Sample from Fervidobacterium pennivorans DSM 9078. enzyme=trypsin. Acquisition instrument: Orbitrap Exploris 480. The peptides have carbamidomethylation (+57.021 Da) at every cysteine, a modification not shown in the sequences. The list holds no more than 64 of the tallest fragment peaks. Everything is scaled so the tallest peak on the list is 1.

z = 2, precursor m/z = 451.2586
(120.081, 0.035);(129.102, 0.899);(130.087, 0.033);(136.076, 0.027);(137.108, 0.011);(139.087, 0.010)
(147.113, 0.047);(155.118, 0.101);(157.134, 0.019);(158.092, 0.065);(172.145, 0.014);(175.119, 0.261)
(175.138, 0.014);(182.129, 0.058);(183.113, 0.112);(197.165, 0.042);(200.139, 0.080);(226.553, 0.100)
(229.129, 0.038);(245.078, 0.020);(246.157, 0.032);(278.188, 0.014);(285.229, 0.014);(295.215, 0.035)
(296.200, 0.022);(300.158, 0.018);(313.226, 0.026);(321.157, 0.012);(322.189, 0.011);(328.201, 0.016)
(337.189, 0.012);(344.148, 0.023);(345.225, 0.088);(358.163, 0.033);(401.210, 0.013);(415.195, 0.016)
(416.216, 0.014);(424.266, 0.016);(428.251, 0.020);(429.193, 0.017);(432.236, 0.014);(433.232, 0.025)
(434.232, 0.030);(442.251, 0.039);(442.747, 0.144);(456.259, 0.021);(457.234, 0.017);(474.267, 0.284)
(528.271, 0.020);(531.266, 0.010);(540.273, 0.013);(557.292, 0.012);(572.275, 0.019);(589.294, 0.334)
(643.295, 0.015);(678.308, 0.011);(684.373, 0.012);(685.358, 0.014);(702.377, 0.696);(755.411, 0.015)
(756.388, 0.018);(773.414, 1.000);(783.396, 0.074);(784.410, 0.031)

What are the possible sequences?
- KALDEVAR, very strong, 99%

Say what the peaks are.
158.092 (y1-17); 172.145 (a2); 175.119 (y1); 182.129 (b2-18); 183.113 (b2-17); 200.139 (b2); 229.129 (y2-17); 245.078 (int DE); 246.157 (y2); 285.229 (a3); 295.215 (b3-18); 296.200 (b3-17); 300.158 (int ALD); 313.226 (b3); 328.201 (y3-17); 344.148 (int DEV); 345.225 (y3); 358.163 (int LDE); 428.251 (b4); 442.251 (p-18(2+)); 442.747 (p-17(2+)); 456.259 (y4-18); 474.267 (y4); 557.292 (b5); 589.294 (y5); 684.373 (y6-18); 685.358 (y6-17); 702.377 (y6); 755.411 (y7-18); 756.388 (y7-17); 773.414 (y7)

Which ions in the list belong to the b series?
b2, b3, b4 and b5.

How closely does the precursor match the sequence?
Computed m/z 451.2587, giving -0.3 ppm error.

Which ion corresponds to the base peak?
That peak, m/z 773.414, is y7: the last 7 residues (ALDEVAR), charge 1+.

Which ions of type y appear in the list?
y1, y2, y3, y4, y5, y6 and y7.